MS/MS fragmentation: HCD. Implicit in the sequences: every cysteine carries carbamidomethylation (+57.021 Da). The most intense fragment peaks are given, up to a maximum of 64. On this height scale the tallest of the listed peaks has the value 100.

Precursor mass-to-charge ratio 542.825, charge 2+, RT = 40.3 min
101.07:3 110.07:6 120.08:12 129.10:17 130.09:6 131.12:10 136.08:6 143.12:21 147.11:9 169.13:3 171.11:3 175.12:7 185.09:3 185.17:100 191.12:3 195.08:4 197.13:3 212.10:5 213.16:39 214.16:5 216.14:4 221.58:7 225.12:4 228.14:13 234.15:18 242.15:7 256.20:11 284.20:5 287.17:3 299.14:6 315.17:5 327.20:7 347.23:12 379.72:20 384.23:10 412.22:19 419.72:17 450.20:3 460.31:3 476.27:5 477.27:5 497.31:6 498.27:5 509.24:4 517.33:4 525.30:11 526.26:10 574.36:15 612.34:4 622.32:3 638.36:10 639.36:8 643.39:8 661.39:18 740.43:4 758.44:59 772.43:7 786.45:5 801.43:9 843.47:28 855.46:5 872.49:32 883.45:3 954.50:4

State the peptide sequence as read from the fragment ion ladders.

The precursor, m/z 542.825 with charge state 2+, has neutral mass 1083.635 Da.

Reading the y ions from the C-terminus, with water plus a proton (19.018) as the start:
y1 147.11: +128.09 = K
y2 234.15: +87.04 = S
y3 347.23: +113.08 = L/I
y4 460.31: +113.08 = L/I
y5 517.33: +57.02 = G
y6 574.36: +57.03 = G
y7 661.39: +87.03 = S
y8 758.44: +97.05 = P
y9 872.49: +114.05 = N
Subtract the last y ion from the whole peptide (MH+): 212.15 = a gap, perhaps L/I + V

The b series goes from the N-terminus, and its starting value is a proton (1.007):
b2 213.16: +212.15 = a gap, perhaps L/I + V
b3 327.20: +114.04 = N

Result: [212.15]NPSGGLLSK, incomplete where a mass is shown. L stands for leucine or isoleucine, which have the same mass.

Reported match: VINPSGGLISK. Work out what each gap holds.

The gap of 212.15 is VI, calculated 212.152.
The whole peptide comes to 1083.629 Da, against 1083.635 measured.

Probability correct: 0.90
Peak labels: 129.10 = y(1)-H2O, 130.09 = y(1)-NH3, 143.12 = int(GL-CO), 147.11 = y(1), 171.11 = int(GL), 185.09 = int(PS), 185.17 = a(2), 212.10 = int(NP), 213.16 = b(2), 216.14 = y(2)-H2O, 228.14 = int(IN), 234.15 = y(2), 284.20 = int(GLI), 299.14 = int(NPS), 315.17 = int(SGGL), 327.20 = b(3), 347.23 = y(3), 379.72 = y(8)(2+), 412.22 = int(INPS), 460.31 = y(4), 517.33 = y(5), 525.30 = int(PSGGLI), 574.36 = y(6), 661.39 = y(7), 740.43 = y(8)-H2O, 758.44 = y(8), 855.46 = y(9)-NH3, 872.49 = y(9)